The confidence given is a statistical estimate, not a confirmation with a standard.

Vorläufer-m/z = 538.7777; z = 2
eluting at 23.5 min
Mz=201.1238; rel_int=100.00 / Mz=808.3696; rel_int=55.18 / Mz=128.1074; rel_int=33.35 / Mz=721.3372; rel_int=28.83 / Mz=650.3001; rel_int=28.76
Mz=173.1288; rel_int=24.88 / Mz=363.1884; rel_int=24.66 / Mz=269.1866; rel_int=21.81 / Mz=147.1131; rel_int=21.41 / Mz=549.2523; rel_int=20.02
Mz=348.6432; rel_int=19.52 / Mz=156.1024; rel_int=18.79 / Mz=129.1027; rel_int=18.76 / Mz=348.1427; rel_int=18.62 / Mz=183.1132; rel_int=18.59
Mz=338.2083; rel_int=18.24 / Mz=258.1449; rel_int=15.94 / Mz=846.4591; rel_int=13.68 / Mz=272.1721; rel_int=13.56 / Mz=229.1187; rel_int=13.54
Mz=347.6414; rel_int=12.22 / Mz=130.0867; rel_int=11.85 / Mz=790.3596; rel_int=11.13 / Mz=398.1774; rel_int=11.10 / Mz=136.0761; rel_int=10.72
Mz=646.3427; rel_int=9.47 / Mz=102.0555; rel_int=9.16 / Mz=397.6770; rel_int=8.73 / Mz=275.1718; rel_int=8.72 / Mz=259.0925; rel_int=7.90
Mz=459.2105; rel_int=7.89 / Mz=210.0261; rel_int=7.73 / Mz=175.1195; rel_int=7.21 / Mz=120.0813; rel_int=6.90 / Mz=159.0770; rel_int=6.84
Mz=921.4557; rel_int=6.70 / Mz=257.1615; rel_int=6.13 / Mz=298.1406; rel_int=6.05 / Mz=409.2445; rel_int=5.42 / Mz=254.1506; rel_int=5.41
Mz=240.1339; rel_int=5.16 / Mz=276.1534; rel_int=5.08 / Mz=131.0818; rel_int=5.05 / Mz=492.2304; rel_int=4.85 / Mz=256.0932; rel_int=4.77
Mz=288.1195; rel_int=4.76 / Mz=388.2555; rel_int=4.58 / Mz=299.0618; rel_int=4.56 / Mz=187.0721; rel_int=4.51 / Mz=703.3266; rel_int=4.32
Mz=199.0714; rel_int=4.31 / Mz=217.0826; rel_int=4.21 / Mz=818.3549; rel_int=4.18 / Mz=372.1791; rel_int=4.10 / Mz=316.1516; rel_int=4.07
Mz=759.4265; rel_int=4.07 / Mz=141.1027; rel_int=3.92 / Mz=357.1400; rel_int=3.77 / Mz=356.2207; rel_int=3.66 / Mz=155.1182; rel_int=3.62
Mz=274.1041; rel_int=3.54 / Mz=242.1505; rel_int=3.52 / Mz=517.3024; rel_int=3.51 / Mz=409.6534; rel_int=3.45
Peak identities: y1 +K 147.1131, y2 +E 276.1534, y3 +S 363.1884, y4 +E 492.2304, y5 +G 549.2523, y6 +T 650.3001, y7 +A 721.3372, y8 +S 808.3696, y9 +L 921.4557, b1 +(ac)-L 156.1024, b2 +L 269.1866, b3 +S 356.2207, y1-H2O 129.1027, y1-NH3 130.0867, y2-H2O 258.1449, y7-H2O 703.3266, y8-H2O 790.3596, b3-H2O 338.2083, b4-H2O 409.2445, a1 128.1074, internal SA-CO 131.0818, internal SA 159.0770, internal LS-CO 173.1288, internal LS-H2O 183.1132, internal GE 187.0721, internal ES-H2O 199.0714, internal LS 201.1238, internal ES 217.0826, internal GES-H2O 256.0932, internal GES 274.1041, internal TGE 288.1195, imm. E 102.0555
Peptide call: (ac)-LLSATGESEK, 99%
PTMs: acetylation on the N-terminus
Molecular formula: C45H77N11O19
Share of listed intensity explained: 69%
Backbone bonds with an ion: 9 of 9
Protein's organism: Homo sapiens
Measured neutral mass: 1075.541 Da

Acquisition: Organism: Homo sapiens. Sample conditions: run type: fraction series; material: post-mortem brain tissue; clinical group: dementia; fraction: ERLIC fraction 12. Enzymatic digestion was performed using trypsin. Fragmentation was done with HCD.